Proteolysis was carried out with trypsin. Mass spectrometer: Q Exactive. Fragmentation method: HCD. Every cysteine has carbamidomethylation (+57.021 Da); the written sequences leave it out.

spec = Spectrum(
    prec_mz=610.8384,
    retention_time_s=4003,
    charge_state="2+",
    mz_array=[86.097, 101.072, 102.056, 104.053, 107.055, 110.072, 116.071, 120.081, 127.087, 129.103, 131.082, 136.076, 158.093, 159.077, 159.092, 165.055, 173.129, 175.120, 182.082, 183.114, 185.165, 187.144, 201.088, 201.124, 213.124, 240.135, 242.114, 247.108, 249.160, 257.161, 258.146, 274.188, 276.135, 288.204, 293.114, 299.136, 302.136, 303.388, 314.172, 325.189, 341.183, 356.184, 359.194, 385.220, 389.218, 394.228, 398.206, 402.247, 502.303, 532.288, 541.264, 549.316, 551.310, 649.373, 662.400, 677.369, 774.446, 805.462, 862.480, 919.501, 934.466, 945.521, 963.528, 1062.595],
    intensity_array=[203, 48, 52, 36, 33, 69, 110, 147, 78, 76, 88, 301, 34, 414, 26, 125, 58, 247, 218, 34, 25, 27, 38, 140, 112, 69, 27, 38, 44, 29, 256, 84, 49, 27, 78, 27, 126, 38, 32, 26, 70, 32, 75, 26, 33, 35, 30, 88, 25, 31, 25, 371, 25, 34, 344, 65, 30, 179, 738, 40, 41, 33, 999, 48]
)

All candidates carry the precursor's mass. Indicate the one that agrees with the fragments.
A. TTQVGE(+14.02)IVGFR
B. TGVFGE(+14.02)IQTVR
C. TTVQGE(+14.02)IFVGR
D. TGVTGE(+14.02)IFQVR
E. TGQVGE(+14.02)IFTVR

D

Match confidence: 90%
Ions assigned: 963.528 y8, 862.480 y7, 159.077 b2, 549.316 y4, 662.400 y5, 258.146 b3, 175.120 y1, 86.097 immonium L/I, 805.462 y6, 120.081 immonium F, 201.124 VT internal, 302.136 TGE(+14.02) internal, 402.247 y3, 131.082 a2, 274.188 y2, 359.194 b4, 341.183 b4-H2O, 240.135 b3-H2O, 173.129 VT-CO internal, 276.135 FQ internal, 101.072 immonium Q, 1062.595 y9, 201.088 GE(+14.02) internal, 394.228 y6-H2O²⁺, 158.093 y1-NH3, 183.114 VT-H2O internal, 389.218 IFQ internal, 945.521 y8-H2O, 314.172 GE(+14.02)I internal, 532.288 y4-NH3, 398.206 b5-H2O, 257.161 y2-NH3, 385.220 y3-NH3, 541.264 b6-H2O, 551.310 y10-H2O²⁺